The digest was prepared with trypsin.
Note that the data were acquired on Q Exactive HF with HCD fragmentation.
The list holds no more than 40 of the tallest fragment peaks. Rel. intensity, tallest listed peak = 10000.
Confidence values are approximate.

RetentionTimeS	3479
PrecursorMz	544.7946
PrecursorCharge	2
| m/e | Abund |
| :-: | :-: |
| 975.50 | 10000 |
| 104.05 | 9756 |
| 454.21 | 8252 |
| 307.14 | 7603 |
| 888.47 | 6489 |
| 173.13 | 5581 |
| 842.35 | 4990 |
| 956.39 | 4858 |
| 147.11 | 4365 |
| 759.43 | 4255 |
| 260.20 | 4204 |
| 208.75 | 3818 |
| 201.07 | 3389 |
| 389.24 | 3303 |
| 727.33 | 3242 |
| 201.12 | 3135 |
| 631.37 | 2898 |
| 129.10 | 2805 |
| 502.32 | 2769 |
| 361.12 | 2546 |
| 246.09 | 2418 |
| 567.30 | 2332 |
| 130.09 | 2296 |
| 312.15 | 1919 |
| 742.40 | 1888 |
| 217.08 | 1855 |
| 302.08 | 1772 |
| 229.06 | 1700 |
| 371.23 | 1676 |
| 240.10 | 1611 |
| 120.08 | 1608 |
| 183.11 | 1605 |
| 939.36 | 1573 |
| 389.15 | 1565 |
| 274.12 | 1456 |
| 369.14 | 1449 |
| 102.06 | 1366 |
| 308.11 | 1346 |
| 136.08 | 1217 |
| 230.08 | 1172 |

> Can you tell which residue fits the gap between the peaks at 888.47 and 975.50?
The gap amounts to 87.03; the matching residue is serine (S) at residue mass 87.03.

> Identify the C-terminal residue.
Lysine (K)

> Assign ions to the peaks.
147.11 y1 | 260.20 y2 | 389.24 y3 | 502.32 y4 | 631.37 y5 | 759.43 y6 | 888.47 y7 | 975.50 y8 | 201.12 b2 | 129.10 y1-18 | 130.09 y1-17 | 371.23 y3-18 | 742.40 y6-17 | 183.11 b2-18 | 312.15 b3-18 | 173.13 a2 | 217.08 SE internal | 102.06 E immonium

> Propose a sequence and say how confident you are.
LSEQEIELK
Conf.: near certain
Likely interfering peptide: MNDC(cam)IFC(cam)K, 2+, precursor 544.22. Ions: 246.09 b2 | 307.14 y2 | 361.12 b3 | 454.21 y3 | 567.30 y4 | 727.33 y5 | 842.35 y6